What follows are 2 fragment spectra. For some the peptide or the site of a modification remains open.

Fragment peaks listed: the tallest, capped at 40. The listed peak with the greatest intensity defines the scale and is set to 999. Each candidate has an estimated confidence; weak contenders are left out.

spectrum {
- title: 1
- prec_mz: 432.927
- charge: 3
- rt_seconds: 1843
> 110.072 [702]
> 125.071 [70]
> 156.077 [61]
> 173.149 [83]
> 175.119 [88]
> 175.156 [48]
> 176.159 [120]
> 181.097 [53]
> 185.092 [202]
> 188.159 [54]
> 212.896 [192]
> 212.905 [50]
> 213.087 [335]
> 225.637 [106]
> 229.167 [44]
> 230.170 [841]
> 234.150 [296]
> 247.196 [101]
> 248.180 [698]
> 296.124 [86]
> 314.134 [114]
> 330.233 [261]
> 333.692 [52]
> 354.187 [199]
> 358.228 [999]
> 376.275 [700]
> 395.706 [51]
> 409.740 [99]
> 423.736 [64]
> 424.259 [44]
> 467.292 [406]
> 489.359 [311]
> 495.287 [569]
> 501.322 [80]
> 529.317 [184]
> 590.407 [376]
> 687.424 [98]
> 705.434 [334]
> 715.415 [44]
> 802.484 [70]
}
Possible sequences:
1) (tmt)-QHPDTLK(tmt) [tentative, 50%]
2) (tmt)-QHPDTIK(tmt) [tentative, 50%]
Peak assignments, taking the likeliest candidate:
  376.275 y(1)
  489.359 y(2)
  590.407 y(3)
  705.434 y(4)
  802.484 y(5)
  358.228 b(1)
  495.287 b(2)
  354.187 b(4)^2+
  687.424 y(4)-H2O
  395.706 b(5)-H2O^2+
  330.233 a(1)
  467.292 a(2)
  185.092 internal PD-CO
  213.087 internal PD
  296.124 internal PDT-H2O
  314.134 internal PDT
  110.072 immonium H
  230.170 whole tag

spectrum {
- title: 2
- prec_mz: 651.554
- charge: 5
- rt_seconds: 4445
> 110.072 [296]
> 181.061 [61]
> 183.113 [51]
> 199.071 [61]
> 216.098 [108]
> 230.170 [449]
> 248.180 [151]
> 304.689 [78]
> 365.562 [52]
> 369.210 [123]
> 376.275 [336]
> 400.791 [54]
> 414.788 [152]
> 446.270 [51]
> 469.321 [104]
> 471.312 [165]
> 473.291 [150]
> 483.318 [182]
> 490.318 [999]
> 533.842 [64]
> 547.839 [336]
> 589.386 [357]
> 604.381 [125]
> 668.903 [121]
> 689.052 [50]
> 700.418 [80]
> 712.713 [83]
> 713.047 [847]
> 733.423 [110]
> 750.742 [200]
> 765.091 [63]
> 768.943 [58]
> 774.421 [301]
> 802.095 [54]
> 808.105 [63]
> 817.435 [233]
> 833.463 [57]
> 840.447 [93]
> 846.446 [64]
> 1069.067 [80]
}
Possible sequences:
1) (tmt)-K(tmt)LQHELEEAEERADIAESQVNK(tmt) [tentative, 50%]
2) (tmt)-K(tmt)IQHELEEAEERADIAESQVNK(tmt) [tentative, 50%]
Peak assignments, taking the likeliest candidate:
  376.275 y(1)
  490.318 y(2)
  589.386 y(3)
  414.788 b(3)^2+
  483.318 b(4)^2+
  547.839 b(5)^2+
  365.562 b(5)^3+
  604.381 b(6)^2+
  668.903 b(7)^2+
  446.270 b(7)^3+
  733.423 b(8)^2+
  768.943 b(9)^2+
  833.463 b(10)^2+
  1069.067 b(14)^2+
  713.047 b(14)^3+
  750.742 b(15)^3+
  774.421 b(16)^3+
  817.435 b(17)^3+
  846.446 b(18)^3+
  473.291 y(2)-NH3
  700.418 y(4)-NH3
  216.098 internal SQ
  110.072 immonium H
  230.170 whole tag

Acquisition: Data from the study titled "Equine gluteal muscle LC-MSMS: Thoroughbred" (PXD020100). Taxonomy: Equus caballus. Recorded for this sample: strain: Thoroughbred; material: gluteus medius muscle; mixed groups: 5 RER-susceptible and 5 control horses in one TMT11 multiplex. Protease: trypsin. Measurements were performed with Q Exactive HF as the instrument.